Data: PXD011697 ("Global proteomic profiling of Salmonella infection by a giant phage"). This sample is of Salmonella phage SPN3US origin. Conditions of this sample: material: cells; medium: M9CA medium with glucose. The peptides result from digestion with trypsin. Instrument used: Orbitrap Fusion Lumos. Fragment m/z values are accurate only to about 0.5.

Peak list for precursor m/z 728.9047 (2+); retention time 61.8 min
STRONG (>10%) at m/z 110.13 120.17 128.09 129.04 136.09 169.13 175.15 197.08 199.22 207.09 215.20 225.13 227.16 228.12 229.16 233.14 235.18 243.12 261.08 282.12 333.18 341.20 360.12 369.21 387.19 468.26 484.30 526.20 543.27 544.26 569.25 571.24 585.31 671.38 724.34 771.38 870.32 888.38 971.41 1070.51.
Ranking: {"(ac)-LSGSVTVGETPVIR": "leaning"}
Measured neutral mass: 1455.795 Da
Peak annotations: a1 = 128.09, y1 = 175.15, a2 = 215.20, b2-H2O = 225.13, b2 = 243.12, b3-H2O = 282.12, y3-H2O or b4-H2O = 369.21, y3 or b4 = 387.19, b5-H2O = 468.26, y4 = 484.30, b6-H2O = 569.25, y5 = 585.31, y7 = 771.38, y8 = 870.32, y9 = 971.41, b11 or y10 = 1070.51